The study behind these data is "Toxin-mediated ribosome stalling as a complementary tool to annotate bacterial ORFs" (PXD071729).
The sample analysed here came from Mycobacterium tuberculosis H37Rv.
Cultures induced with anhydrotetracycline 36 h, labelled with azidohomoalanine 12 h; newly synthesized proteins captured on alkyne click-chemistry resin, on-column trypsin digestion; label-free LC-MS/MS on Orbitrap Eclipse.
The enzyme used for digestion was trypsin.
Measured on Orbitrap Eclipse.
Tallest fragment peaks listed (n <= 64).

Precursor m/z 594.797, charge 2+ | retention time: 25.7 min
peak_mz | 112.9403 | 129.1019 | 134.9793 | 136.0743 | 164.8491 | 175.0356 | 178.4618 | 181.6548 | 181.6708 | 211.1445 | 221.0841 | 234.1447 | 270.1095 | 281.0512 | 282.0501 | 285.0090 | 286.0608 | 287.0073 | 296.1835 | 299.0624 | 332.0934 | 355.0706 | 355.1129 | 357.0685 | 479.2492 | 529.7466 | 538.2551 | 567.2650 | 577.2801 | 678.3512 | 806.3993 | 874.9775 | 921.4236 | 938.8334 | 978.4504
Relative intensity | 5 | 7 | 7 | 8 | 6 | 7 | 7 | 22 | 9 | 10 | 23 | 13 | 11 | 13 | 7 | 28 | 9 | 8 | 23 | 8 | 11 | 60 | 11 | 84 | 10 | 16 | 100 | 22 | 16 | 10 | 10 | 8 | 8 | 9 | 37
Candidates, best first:
- LPGDQAQSSASK - 99%
Modified residues: none | Chemical formula: C48H81N15O20 | Theoretical neutral mass: 1187.5782 Da | Intensity explained: 36% | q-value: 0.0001 | Protein's organism: Mycobacterium tuberculosis | Order not shown by the fragments: A6-Q7, S8-A10, S11-K12
Ions assigned:
129.1019 → y1-H2O
211.1445 → b2
234.1447 → y2
270.1095 → internal PGD
479.2492 → y5
529.7466 → y11-NH3^2+
538.2551 → y11^2+
678.3512 → y7
806.3993 → y8
921.4236 → y9
978.4504 → y10